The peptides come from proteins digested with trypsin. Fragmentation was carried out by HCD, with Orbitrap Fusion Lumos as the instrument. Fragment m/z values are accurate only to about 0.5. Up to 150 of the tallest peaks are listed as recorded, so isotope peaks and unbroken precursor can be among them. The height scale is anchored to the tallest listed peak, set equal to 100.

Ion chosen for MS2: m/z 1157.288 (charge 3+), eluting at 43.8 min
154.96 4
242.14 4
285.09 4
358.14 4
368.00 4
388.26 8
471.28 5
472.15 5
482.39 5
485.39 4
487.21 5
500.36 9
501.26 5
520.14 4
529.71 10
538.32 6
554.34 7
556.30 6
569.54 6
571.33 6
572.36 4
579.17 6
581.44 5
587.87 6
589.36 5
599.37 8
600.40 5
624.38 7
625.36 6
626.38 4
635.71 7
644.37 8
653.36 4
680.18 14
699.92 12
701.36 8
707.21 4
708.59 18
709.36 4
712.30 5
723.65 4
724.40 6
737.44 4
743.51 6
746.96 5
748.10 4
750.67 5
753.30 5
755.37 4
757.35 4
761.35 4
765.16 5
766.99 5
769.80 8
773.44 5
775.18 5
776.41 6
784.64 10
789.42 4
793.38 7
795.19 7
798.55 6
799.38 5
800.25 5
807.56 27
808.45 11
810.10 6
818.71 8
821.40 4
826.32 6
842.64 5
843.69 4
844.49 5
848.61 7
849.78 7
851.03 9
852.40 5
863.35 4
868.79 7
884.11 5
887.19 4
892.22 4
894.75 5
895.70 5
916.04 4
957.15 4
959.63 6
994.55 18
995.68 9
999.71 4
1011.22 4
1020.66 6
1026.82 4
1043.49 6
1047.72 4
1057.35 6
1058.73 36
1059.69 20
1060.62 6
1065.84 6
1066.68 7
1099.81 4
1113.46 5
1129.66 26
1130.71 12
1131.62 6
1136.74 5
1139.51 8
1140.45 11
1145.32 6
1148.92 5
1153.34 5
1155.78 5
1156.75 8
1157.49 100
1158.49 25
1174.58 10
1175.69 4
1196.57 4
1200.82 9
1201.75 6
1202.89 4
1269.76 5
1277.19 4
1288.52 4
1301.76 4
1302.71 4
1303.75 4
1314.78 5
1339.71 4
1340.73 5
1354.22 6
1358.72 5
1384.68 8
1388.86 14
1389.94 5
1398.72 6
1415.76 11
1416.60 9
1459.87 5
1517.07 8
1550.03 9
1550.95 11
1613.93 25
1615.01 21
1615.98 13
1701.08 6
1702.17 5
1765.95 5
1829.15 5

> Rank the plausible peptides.
LGTEVVSSADNTIAGLLGASPGASTAAPIM[+15.9949]LTVLQK - 99%

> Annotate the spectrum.
388.26 (y3) | 701.36 (y6) | 848.61 (y7) | 1058.73 (y9) | 1129.66 (y10) | 1200.82 (y11) | 1301.76 (y12) | 1388.86 (y13) | 1459.87 (y14) | 1613.93 (y16) | 807.56 (y16(2+)) | 1701.08 (y17) | 1148.92 (y24(2+)) | 500.36 (b5) | 599.37 (b6) | 773.44 (b8) | 844.49 (b9) | 1174.58 (b12) | 1358.72 (b14) | 1415.76 (b15) | 708.59 (b15(2+)) | 1398.72 (b15-NH3) | 1059.69 (y9 isotope) | 1130.71 (y10 isotope) | 1175.69 (b12 isotope) | 1201.75 (y11 isotope) | 1389.94 (y13 isotope) | 1416.60 (b15 isotope) | 1615.01 (y16 isotope) | 1702.17 (y17 isotope)

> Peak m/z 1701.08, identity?
m/z 1701.08 represents y17, namely the last 17 residues (SPGASTAAPIMLTVLQK), charge 1+.